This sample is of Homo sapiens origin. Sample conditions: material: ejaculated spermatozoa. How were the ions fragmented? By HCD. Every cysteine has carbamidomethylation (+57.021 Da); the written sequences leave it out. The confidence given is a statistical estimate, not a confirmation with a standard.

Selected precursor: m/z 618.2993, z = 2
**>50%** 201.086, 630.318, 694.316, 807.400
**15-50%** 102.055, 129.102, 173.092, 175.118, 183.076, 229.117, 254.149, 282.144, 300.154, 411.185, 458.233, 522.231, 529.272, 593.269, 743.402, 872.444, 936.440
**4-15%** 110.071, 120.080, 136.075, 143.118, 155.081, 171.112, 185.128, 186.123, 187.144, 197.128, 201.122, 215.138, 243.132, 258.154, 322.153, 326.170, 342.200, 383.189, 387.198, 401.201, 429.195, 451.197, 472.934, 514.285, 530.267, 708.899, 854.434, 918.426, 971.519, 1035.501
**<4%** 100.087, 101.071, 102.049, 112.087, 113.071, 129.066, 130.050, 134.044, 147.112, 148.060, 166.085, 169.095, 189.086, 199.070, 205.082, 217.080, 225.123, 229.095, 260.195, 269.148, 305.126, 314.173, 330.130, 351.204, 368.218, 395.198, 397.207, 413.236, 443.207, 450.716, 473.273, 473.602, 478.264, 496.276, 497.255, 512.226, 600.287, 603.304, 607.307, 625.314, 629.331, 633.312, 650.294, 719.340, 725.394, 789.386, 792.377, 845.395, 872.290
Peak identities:
m/z 175.118: y1
m/z 322.153: y2
m/z 451.197: y3
m/z 522.231: y4
m/z 593.269: y5
m/z 694.316: y6
m/z 807.400: y7
m/z 936.440: y8
m/z 1035.501: y9
m/z 201.086: b2
m/z 300.154: b3
m/z 429.195: b4
m/z 258.154: y2-CH4SO
m/z 305.126: y2-NH3
m/z 387.198: y3-CH4SO
m/z 458.233: y4-CH4SO
m/z 529.272: y5-CH4SO
m/z 630.318: y6-CH4SO
m/z 743.402: y7-CH4SO
m/z 789.386: y7-H2O
m/z 395.198: y7-H2O²⁺
m/z 872.444: y8-CH4SO
m/z 918.426: y8-H2O
m/z 183.076: b2-H2O
m/z 282.144: b3-H2O
m/z 411.185: b4-H2O
m/z 625.314: b6-H2O
m/z 102.055: a1
m/z 173.092: a2
m/z 401.201: a4
m/z 143.118: int(AV-CO)
m/z 171.112: int(AV)
m/z 187.144: int(LT-CO)
m/z 197.128: int(LT-H2O)
m/z 201.122: int(VE-CO)
m/z 215.138: int(LT)
m/z 225.123: int(EL-H2O)
m/z 229.117: int(VE)
m/z 243.132: int(EL)
m/z 342.200: int(VEL)
m/z 413.236: int(AVEL)
m/z 112.087: imm(R-NH3)
Interpretation: EAVELTAAEM[Oxidation]R
Posterior probability: 99%
Chemical formula: C50H86N14O20S; Calculated monoisotopic mass: 1234.5864 Da; Precursor mass error: -1.9 ppm; Protein: A-kinase anchor protein 4 (AKAP4, Q5JQC9); Location: 277-287; Order not fixed by the main ion series: E1-A2